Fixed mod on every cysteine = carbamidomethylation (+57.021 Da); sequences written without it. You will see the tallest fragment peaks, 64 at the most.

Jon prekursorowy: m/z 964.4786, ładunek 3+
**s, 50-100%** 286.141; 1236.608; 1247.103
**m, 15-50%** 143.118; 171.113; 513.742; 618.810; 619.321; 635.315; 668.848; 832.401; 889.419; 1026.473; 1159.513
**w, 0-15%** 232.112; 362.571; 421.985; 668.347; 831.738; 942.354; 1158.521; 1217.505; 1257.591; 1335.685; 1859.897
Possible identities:
* GLDIPDVSHVFNFDVPIHAEDYVHR	90%
Modifications: none
Formula: C132H191N35O39
Calculated monoisotopic mass: 2890.4038 Da
Intensity explained: 69%
Source protein: DEAD-box ATP-dependent RNA helicase RhpA (BruAb1_0947, Q57DH3)
Protein positions: 310-334
Protein's organism: Brucella abortus
Marked peaks:
143.118  a2
171.113  b2
286.141  b3
513.742  y8++
618.810  y10++
635.315  internal PDVSHV
668.347  y11++
668.848  y11++ M+1
889.419  y7
1026.473  y8
1236.608  y10
1247.103  y21++
1335.685  y11

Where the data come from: This sample is of Brucella abortus origin. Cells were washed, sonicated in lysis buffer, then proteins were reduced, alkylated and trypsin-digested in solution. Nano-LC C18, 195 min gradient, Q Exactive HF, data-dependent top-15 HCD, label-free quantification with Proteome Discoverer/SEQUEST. Experimental condition: strain: 104-M; material: cells. Digestion protease: trypsin.